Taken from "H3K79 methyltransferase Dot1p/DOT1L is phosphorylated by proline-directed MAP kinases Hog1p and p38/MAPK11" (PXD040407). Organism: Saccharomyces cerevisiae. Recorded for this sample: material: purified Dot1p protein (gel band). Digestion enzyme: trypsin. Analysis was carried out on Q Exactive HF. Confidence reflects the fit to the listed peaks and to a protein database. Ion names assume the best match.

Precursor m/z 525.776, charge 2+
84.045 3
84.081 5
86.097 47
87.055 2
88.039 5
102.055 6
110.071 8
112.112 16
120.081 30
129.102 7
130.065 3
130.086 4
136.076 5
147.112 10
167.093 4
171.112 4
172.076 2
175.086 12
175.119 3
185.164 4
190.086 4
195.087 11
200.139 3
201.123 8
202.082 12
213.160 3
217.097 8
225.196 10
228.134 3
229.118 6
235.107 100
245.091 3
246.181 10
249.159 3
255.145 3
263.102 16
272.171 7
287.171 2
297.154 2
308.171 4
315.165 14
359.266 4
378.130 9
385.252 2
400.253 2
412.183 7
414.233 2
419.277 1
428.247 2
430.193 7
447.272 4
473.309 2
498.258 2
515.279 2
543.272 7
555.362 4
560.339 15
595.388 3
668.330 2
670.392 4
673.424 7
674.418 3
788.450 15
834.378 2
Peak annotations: 147.11 y1, 246.18 y2, 359.27 y3, 473.31 y4, 560.34 y5, 673.42 y6, 788.45 y7, 263.10 b2, 378.13 b3, 129.10 y1-H2O, 130.09 y1-NH3, 245.09 b2-H2O, 88.04 a1, 235.11 a2, 185.16 internal IV-CO, 200.14 internal NI-CO, 201.12 internal IS, 202.08 internal SN, 213.16 internal IV, 228.13 internal NI, 229.12 internal DI, 297.15 internal ISN-H2O, 315.17 internal ISN, 414.23 internal SNIV, 428.25 internal ISNI, 430.19 internal DISN, 84.08 imm(K-NH3), 86.10 imm(L/I), 87.06 imm(N), 120.08 imm(F)
Match: DFDISNIVK (prob. 0.99)
Mods: none; Calculated mass: 1049.5393 Da; Cleavages seen: 7 of 8; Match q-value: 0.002; Protein's organism: Saccharomyces cerevisiae; Measured neutral mass: 1049.537 Da; Stretches of unproven order: D1-F2